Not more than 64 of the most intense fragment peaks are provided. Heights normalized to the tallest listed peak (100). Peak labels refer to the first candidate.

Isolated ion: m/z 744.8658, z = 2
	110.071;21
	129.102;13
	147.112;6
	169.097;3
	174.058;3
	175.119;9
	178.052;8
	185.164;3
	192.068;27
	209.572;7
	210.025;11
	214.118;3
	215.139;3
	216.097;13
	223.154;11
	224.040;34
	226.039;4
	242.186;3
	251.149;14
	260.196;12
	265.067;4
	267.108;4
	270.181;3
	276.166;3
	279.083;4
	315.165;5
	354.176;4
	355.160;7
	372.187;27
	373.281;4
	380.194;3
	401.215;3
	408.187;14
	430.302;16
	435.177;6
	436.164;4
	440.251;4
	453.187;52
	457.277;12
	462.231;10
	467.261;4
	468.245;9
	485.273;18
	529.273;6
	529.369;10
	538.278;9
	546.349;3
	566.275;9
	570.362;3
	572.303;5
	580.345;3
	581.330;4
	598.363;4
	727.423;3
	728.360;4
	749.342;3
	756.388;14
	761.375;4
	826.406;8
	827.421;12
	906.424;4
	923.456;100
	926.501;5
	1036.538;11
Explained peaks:
* 110.071 = immonium H
* 175.119 = y1
* 355.160 = int. EQP
* 380.194 = int. EHL
* 401.215 = y3
* 435.177 = b3-18
* 453.187 = b3
* 462.231 = y8(2+)
* 529.273 = y4
* 538.278 = a4
* 566.275 = b4
* 826.406 = y7
* 906.424 = y8-17
* 923.456 = y8
* 1036.538 = y9
Peptide: WEHLPPAEQPER (very high)
Mods: none | Bonds covered: 6 of 11 | Measured neutral mass: 1487.717 Da | Order not fixed by the main ion series: W1-H3, P6-E8, P10-E11

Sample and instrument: Protease: trypsin. Which instrument? Q Exactive HF.